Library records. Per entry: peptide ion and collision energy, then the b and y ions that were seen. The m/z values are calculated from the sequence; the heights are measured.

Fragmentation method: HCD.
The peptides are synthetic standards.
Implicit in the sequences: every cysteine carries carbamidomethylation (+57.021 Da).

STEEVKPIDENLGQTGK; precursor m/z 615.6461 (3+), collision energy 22
147.113|7 "y1"
189.087|382 "b2"
204.134|32 "y2"
302.177|29 "y6^2+"
305.182|42 "y3"
318.130|53 "b3"
359.198|34 "y7^2+"
386.198|6 "b7^2+"
423.719|21 "y8^2+"
433.241|22 "y4"
442.740|7 "b8^2+"
447.172|87 "b4"
481.233|24 "y9^2+"
490.262|522 "y5"
500.253|34 "b9^2+"
546.241|82 "b5"
564.775|49 "b10^2+"
586.301|79 "y11^2+"
603.346|145 "y6"
621.796|158 "b11^2+"
650.349|225 "y12^2+"
674.336|15 "b6"
678.338|79 "b12^2+"
699.883|220 "y13^2+"
706.849|5 "b13^2+"
717.389|98 "y7"
764.404|354 "y14^2+"
770.878|8 "b14^2+"
771.388|7 "b7"
821.402|40 "b15^2+"
828.926|999 "y15^2+"
846.432|43 "y8"
849.913|3 "b16^2+"
879.449|9 "y16^2+"
884.472|33 "b8"
961.458|28 "y9"
999.499|34 "b9"
1074.543|4 "y10"
1128.542|34 "b10"
1171.595|39 "y11"
1242.585|56 "b11"

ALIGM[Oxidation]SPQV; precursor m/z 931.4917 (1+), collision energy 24
246.145|17 "y2"
298.213|21 "b3"
343.198|754 "y3"
355.234|26 "b4"
430.230|441 "y4"
502.269|189 "b5"
577.265|76 "y5"
589.301|999 "b6"
634.286|400 "y6"
686.354|50 "b7"
747.371|486 "y7"
814.413|268 "b8"
860.455|23 "y8"

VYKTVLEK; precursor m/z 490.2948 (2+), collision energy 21
147.113|146 "y1"
263.139|359 "b2"
276.155|59 "y2"
359.229|274 "y6^2+"
389.239|49 "y3"
391.234|30 "b3"
417.242|10 "b7^2+"
440.761|495 "y7^2+"
488.308|53 "y4"
492.282|30 "b4"
589.356|382 "y5"
591.350|16 "b5"
704.434|42 "b6"
717.451|999 "y6"
833.477|101 "b7"
880.514|210 "y7"

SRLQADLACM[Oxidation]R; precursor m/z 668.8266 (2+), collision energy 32
175.119|196 "y1"
244.140|156 "b2"
322.154|24 "y2"
357.224|81 "b3"
392.719|18 "b7^2+"
428.238|17 "b8^2+"
482.185|25 "y3"
485.283|57 "b4"
553.222|58 "y4"
556.320|100 "b5"
666.306|317 "y5"
671.347|999 "b6"
781.333|73 "y6"
784.431|116 "b7"
852.370|78 "y7"
855.468|254 "b8"
980.429|47 "y8"
1015.499|146 "b9"
1093.513|88 "y9"
1162.534|19 "b10"

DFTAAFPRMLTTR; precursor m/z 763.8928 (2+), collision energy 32
175.119|183 "y1"
263.103|88 "b2"
276.167|12 "y2"
364.150|78 "b3"
377.214|12 "y3"
435.187|65 "b4"
437.750|29 "y7^2+"
506.225|91 "b5"
511.284|28 "y8^2+"
546.803|32 "y9^2+"
582.321|26 "y10^2+"
621.339|34 "y5"
632.845|40 "y11^2+"
653.293|24 "b6"
706.379|999 "y12^2+"
906.447|30 "b8"
1150.571|13 "b10"
1251.619|12 "b11"
1352.667|56 "b12"